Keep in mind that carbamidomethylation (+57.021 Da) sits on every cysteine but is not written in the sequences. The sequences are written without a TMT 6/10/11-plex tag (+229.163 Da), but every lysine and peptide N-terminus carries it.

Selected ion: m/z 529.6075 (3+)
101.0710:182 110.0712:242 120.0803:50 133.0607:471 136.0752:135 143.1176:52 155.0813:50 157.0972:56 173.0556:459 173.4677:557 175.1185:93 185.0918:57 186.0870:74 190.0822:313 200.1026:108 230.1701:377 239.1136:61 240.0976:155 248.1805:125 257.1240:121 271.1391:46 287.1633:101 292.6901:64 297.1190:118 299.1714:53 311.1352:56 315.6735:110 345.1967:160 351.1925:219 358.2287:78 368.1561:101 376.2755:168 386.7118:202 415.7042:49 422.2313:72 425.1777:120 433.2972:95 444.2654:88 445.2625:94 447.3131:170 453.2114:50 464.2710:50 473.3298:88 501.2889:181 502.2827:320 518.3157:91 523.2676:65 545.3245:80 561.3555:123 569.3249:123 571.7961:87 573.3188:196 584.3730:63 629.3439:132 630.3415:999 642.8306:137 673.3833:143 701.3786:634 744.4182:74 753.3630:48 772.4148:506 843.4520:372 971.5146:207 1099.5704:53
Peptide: GASGAGAAAQQQGLGN
Confidence: 99%
Formula: C61[13C]4H108N21[15N]O24
Mass error: -0.3 ppm
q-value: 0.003
From protein: UV excision repair protein RAD23 (CTHT_0025730, G0S673)
Species: Chaetomium thermophilum
Specificity: one end was not made by the enzyme
Annotation: 101.0710 = imm Q | 133.0607 = y1 | 173.0556 = y2-NH3 | 186.0870 = internal QG | 190.0822 = y2 | 200.1026 = internal AQ | 230.1701 = tag ion | 257.1240 = internal QQ | 271.1391 = internal AAQ | 299.1714 = internal QGL | 358.2287 = b2 | 445.2625 = b3 | 502.2827 = b4 | 545.3245 = a5 | 573.3188 = b5 | 630.3415 = b6 | 673.3833 = a7 | 701.3786 = b7 | 744.4182 = a8 | 772.4148 = b8 | 843.4520 = b9 | 971.5146 = b10 | 1099.5704 = b11

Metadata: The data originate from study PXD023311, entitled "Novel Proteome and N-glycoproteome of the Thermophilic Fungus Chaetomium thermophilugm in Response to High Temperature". Sample origin: Thermochaetoides thermophila. Conditions of this sample: strain: CGMCC 3.17990; material: mycelium; medium: CCM medium; time: 3 days growth; temperature: 30, 50 and 55 °C mixed in one TMT set; fraction: 4. Proteolytic enzyme: trypsin. Fragment spectra were generated by HCD and measured on Q Exactive Plus.